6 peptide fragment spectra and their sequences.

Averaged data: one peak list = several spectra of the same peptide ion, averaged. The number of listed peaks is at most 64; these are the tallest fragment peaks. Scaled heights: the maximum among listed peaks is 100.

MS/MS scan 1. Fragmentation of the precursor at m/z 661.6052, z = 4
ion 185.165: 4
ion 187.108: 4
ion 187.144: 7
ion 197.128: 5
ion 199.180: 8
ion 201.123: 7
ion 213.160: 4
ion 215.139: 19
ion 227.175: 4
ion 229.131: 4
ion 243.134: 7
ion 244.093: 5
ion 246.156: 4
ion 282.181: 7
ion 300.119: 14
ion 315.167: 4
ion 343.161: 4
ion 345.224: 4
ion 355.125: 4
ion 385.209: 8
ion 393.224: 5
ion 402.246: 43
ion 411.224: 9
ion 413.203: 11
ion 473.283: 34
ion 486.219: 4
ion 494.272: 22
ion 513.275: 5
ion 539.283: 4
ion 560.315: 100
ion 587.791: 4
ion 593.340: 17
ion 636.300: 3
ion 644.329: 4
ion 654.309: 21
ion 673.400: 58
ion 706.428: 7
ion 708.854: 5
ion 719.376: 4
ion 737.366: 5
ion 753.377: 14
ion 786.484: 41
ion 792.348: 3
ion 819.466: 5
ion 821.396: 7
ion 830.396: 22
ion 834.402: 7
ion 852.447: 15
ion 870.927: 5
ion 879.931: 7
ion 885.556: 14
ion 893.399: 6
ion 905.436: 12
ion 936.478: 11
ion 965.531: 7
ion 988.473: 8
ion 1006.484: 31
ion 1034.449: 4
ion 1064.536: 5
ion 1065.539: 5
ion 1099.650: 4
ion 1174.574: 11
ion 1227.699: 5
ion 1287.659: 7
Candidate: IKGFSGEDATPALEGADVVLISAGVAR - very strong
PTMs: none
Annotation: 246.156: y2, 345.224: y3, 402.246: y4, 473.283: y5, 560.315: y6, 673.400: y7, 786.484: y8, 885.556: y9, 1099.650: y11, 1227.699: y13, 819.466: y17++, 719.376: b7, 834.402: b8, 905.436: b9, 1006.484: b10, 1174.574: b12, 587.791: b12++, 1287.659: b13, 644.329: b13++, 708.854: b14++, 737.366: b15++, 830.396: b17++, 879.931: b18++, 229.131: y2-NH3, 282.181: b3-NH3, 988.473: b10-H2O, 821.396: b17-H2O++, 870.927: b18-H2O++, 185.165: internal VL-CO, 199.180: internal LI-CO, 201.123: internal IS, 213.160: internal VL, 215.139: internal LE-CO, 227.175: internal LI, 243.134: internal LE, 244.093: internal GAD, 315.167: internal SAGV, 343.161: internal GADV, 385.209: internal ADVV, 411.224: internal PALE, 539.283: internal PALEGA

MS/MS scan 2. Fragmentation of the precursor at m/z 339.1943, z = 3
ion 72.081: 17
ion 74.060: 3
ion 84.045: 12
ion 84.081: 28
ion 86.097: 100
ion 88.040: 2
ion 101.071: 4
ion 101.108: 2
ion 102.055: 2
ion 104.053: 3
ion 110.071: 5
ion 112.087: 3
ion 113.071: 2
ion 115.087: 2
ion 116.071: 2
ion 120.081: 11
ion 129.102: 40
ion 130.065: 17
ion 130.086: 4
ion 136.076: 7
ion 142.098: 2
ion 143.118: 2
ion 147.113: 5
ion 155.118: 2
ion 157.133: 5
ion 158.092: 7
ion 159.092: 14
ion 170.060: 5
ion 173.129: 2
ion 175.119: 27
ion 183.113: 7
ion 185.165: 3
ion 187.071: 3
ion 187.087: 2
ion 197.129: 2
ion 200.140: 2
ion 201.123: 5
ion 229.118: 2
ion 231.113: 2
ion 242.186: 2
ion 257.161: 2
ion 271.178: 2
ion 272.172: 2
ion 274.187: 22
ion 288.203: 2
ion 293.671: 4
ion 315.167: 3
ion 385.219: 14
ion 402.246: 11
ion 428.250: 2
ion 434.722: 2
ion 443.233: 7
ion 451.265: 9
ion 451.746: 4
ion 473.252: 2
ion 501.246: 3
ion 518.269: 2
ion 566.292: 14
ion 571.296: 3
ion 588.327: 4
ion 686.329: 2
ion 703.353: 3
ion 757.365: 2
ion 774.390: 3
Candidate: IKADWQVR - very strong
PTMs: none
Annotation: 175.119: y1, 274.187: y2, 402.246: y3, 588.327: y4, 703.353: y5, 774.390: y6, 451.746: y7++, 242.186: b2, 428.250: b4, 158.092: y1-NH3, 257.161: y2-NH3, 385.219: y3-NH3, 571.296: y4-NH3, 686.329: y5-NH3, 757.365: y6-NH3, 443.233: y7-NH3++, 187.071: internal AD, 200.140: internal KA, 315.167: internal KAD, 501.246: internal KADW, 72.081: imm(V), 84.045: imm(Q-NH3), 84.081: imm(K-NH3), 86.097: imm(L/I), 88.040: imm(D), 101.071: imm(Q), 101.108: imm(K), 112.087: imm(R-NH3), 159.092: imm(W)

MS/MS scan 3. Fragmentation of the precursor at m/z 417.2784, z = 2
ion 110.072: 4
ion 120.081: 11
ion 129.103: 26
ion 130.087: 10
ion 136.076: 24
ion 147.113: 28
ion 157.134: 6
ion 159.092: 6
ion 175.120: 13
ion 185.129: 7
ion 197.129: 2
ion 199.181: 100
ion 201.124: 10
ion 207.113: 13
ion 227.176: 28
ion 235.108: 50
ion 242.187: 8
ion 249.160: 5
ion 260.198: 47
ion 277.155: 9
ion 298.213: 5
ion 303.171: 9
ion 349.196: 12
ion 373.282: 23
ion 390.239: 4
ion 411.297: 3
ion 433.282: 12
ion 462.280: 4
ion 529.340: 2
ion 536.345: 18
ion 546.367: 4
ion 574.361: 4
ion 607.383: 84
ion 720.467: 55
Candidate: ILAYLLK - very strong
PTMs: none
Annotation: 147.113: y1, 260.198: y2, 373.282: y3, 536.345: y4, 607.383: y5, 720.467: y6, 227.176: b2, 298.213: b3, 574.361: b5, 129.103: y1-H2O, 130.087: y1-NH3, 242.187: y2-H2O, 199.181: a2, 546.367: a5, 157.134: internal LA-CO, 185.129: internal LA, 207.113: internal AY-CO, 235.108: internal AY, 249.160: internal YL-CO, 277.155: internal YL, 390.239: internal YLL, 136.076: imm(Y)

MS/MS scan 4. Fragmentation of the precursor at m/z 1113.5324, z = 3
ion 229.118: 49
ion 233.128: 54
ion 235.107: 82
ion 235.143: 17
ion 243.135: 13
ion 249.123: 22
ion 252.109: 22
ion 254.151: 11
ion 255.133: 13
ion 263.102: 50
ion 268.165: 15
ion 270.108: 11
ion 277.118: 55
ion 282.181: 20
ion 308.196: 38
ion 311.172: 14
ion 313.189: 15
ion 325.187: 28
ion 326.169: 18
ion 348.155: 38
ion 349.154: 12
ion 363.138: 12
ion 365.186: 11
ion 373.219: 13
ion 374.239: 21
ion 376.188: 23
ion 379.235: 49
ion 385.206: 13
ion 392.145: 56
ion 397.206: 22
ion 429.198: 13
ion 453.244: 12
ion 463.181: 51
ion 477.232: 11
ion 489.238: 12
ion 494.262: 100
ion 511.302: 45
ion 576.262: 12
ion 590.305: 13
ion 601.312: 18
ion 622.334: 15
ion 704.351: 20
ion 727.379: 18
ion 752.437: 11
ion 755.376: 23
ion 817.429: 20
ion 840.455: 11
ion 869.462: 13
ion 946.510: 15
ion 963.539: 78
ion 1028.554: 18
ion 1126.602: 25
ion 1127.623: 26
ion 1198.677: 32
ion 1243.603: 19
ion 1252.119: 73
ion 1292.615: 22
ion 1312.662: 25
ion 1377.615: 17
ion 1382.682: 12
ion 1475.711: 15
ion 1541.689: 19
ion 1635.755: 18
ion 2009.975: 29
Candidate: IDFEAPYPPLAN[Deamidated]GGFIC[Carbamidomethyl]YGEYPNIQHNLK - strong
PTMs: deamidation on N12 and carbamidomethylation on C17
Annotation: 374.239: y3, 511.302: y4, 752.437: y6, 963.539: y8, 1126.602: y9, 1312.662: y11, 1475.711: y12, 1635.755: y13, 2009.975: y17, 1252.119: y22++, 229.118: b2, 376.188: b3, 576.262: b5, 494.262: y4-NH3, 622.334: y5-NH3, 946.510: y8-NH3, 1243.603: y22-NH3++, 282.181: internal PLA, 308.196: internal PPL, 325.187: internal PNI, 348.155: internal FEA, 379.235: internal PPLA, 392.145: internal DFE, 397.206: internal PLAN[Deamidated], 453.244: internal PNIQ, 463.181: internal DFEA, 590.305: internal PNIQH, 704.351: internal PNIQHN, 349.154: internal FEA 13C, 1127.623: y9 13C

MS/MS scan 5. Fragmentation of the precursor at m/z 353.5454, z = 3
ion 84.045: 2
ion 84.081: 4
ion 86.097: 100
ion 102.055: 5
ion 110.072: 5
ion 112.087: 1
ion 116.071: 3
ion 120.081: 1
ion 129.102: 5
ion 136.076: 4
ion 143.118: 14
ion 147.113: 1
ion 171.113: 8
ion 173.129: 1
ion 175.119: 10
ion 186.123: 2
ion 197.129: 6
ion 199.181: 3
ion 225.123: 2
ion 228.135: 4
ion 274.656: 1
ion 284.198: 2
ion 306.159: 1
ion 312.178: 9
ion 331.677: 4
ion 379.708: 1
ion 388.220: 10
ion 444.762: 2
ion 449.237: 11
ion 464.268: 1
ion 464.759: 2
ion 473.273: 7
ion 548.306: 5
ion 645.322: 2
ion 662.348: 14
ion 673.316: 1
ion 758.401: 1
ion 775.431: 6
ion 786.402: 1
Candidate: IGLLNVHHR - very strong
PTMs: none
Annotation: 175.119: y1, 312.178: y2, 449.237: y3, 225.123: y3++, 548.306: y4, 274.656: y4++, 662.348: y5, 331.677: y5++, 775.431: y6, 388.220: y6++, 444.762: y7++, 473.273: y8++, 171.113: b2, 284.198: b3, 645.322: y5-NH3, 758.401: y6-NH3, 379.708: y6-NH3++, 464.759: y8-NH3++, 143.118: a2, 228.135: internal LN, 464.268: internal LNVH, 86.097: imm(L/I), 110.072: imm(H), 112.087: imm(R-NH3)

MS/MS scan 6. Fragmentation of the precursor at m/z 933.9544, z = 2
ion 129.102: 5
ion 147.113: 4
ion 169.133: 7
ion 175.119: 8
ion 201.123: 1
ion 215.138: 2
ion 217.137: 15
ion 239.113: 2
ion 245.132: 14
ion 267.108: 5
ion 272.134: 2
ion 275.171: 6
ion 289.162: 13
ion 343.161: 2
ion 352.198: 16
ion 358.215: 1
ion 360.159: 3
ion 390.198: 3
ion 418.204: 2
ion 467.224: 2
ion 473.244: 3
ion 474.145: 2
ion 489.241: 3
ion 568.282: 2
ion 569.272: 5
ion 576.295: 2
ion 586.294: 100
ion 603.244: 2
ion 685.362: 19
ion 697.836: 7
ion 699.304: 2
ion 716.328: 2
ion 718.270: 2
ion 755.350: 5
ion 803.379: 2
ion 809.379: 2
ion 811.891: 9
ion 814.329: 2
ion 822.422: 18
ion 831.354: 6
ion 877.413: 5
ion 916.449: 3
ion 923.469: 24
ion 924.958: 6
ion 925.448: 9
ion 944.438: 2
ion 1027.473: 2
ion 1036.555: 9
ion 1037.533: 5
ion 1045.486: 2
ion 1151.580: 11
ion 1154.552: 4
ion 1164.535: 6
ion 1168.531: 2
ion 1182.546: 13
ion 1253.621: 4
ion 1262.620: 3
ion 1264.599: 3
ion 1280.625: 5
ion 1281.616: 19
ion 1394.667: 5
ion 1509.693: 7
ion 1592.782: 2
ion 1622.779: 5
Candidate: IMLDNEDITHVPAENR - very strong
PTMs: none
Annotation: 175.119: y1, 289.162: y2, 418.204: y3, 489.241: y4, 586.294: y5, 685.362: y6, 822.422: y7, 923.469: y8, 1036.555: y9, 1151.580: y10, 576.295: y10++, 1280.625: y11, 1394.667: y12, 697.836: y12++, 1509.693: y13, 755.350: y13++, 1622.779: y14, 811.891: y14++, 877.413: y15++, 245.132: b2, 358.215: b3, 473.244: b4, 716.328: b6, 831.354: b7, 944.438: b8, 1045.486: b9, 1182.546: b10, 1281.616: b11, 272.134: y2-NH3, 568.282: y5-H2O, 1262.620: y11-H2O, 803.379: y14-NH3++, 569.272: b5-H2O, 699.304: b6-NH3, 814.329: b7-NH3, 1027.473: b9-H2O, 1164.535: b10-H2O, 1264.599: b11-NH3, 217.137: a2, 916.449: a8, 1154.552: a10, 1253.621: a11, 925.448: p-NH3++, 215.138: internal IT, 239.113: internal TH, 343.161: internal LDN, 352.198: internal ITH, 360.159: internal MLD, 467.224: internal DITH, 474.145: internal DNED

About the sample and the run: Source organism: Escherichia coli. Peptide fragmentation: HCD.